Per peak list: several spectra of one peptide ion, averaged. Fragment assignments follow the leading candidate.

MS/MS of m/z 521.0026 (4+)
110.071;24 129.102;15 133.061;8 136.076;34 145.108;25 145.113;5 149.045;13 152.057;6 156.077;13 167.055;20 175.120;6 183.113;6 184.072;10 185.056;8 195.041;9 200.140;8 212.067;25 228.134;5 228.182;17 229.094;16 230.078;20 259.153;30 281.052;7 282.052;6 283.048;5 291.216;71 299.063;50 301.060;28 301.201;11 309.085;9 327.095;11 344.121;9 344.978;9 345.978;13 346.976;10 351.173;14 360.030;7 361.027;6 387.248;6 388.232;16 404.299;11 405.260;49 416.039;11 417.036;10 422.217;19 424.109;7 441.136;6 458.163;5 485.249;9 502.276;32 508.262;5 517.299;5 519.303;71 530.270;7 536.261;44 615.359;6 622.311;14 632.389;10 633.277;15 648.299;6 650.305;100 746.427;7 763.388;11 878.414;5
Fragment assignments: y1 +K(itraq4) 291.216, y2 +N 405.260, y3 +N 519.303, y4 +I 632.389, y5 +N 746.427, b1 +(itraq4)-N 259.153, b2 +Y 422.217, b3 +N 536.261, b4 +N 650.305, b5 +I 763.388, b6 +D 878.414, y2-H2O 387.248, y2-NH3 388.232, y3-NH3 502.276, y4-NH3 615.359, b4-NH3 633.277, a3 508.262, a4 622.311, internal NI-CO 200.140, internal NI 228.134, internal NN 229.094, internal DN 230.078, internal DNN 344.121, internal DNNN 458.163, immonium Y 136.076, intact tag 145.108
Plausible peptides:
1. (itraq4)-NYNNIDNNNDNINNK(itraq4) (confidence 99%)
Elemental formula: C79[13C]6H133N27[15N]2O32
Monoisotopic mass: 2079.9813 Da

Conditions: Biological source: Plasmodium falciparum. Ions fragmented via HCD.